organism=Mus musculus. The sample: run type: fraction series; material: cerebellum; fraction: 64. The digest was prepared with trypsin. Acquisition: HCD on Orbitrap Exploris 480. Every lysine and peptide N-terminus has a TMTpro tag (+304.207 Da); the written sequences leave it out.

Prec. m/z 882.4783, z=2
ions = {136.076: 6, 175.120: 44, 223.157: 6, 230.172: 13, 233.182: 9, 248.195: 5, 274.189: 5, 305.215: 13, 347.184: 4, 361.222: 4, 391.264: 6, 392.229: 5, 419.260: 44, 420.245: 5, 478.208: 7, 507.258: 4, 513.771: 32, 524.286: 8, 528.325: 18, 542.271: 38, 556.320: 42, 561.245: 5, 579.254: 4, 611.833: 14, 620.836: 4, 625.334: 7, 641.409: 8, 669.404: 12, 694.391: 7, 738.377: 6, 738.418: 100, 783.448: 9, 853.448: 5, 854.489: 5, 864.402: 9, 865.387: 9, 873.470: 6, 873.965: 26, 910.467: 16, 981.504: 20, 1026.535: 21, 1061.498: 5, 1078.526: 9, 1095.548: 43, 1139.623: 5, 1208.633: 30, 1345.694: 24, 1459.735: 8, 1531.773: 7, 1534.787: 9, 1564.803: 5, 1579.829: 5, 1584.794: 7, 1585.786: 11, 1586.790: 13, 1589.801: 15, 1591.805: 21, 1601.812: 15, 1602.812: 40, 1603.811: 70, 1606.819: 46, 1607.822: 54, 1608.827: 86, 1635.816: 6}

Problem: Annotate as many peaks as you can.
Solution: 175.12 (y1 +R), 274.19 (y2 +V), 361.22 (y3 +S), 524.29 (y4 +Y), 625.33 (y5 +T), 738.42 (y6 +I), 853.45 (y7 +D), 910.47 (y8 +G), 981.50 (y9 +A), 1095.55 (y10 +N), 1208.63 (y11 +L), 1345.69 (y12 +H), 419.26 (b1 +N), 556.32 (b2 +H), 669.40 (b3 +L), 783.45 (b4 +N), 854.49 (b5 +A), 1026.54 (b7 +GD), 513.77 (b7^2+), 1139.62 (b8 +I), 620.84 (b9^2+ +T), 507.26 (y4-NH3), 1078.53 (y10-NH3), 611.83 (b9-H2O^2+), 391.26 (a1), 528.33 (a2), 641.41 (a3), 873.47 (prec-H2O^2+), 873.97 (prec-NH3^2+), 136.08 (immonium Y), 305.22 (intact tag)

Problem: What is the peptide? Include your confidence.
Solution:
- NHLNAGDITYSVR - 0.99

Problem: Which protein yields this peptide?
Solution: Adhesion G protein-coupled receptor L3 (Adgrl3, Q80TS3), residues 649 to 661.

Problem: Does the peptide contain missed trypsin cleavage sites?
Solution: No missed sites.